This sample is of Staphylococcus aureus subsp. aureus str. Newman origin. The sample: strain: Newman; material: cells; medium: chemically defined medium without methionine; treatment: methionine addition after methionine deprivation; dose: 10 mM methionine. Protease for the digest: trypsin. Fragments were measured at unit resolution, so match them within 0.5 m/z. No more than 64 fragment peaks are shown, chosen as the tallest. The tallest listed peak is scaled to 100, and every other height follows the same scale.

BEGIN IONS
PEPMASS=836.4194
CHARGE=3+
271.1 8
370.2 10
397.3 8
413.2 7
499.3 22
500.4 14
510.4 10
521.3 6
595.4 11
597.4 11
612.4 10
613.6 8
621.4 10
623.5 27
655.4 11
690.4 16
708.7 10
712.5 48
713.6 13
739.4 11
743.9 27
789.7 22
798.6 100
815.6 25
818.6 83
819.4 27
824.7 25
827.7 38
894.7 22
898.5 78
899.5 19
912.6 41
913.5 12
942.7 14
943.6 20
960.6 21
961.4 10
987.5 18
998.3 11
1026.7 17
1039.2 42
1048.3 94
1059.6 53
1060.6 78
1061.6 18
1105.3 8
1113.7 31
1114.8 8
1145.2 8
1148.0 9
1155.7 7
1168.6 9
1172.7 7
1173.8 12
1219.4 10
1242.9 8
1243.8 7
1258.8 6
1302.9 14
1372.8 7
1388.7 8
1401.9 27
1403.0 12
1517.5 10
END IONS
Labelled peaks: [(623.5, "y6+"), (798.6, "y15++"), (898.5, "y17++ +SI"), (1048.3, "y20++ +PSD"), (413.2, "b4+"), (510.4, "b5+ +P"), (597.4, "b6+ +S"), (712.5, "b7+ +D"), (912.6, "b9+ +SI"), (1039.2, "y20-H2O++"), (894.7, "b9-H2O+"), (713.6, "b7+ isotope"), (913.5, "b9+ isotope")]
Best candidate: ITVVPSDSIPADQEGM[Oxidation]DIGPNTVK[Label:13C(6)15N(2)]
How sure: about even
Alternative assignments: ITVVPSDSIP[Oxidation]ADQEGMDIGPNTVK[Label:13C(6)15N(2)] [less likely]
Positional isomers that this scan does not fully resolve.
Precursor neutral mass: 2506.236 Da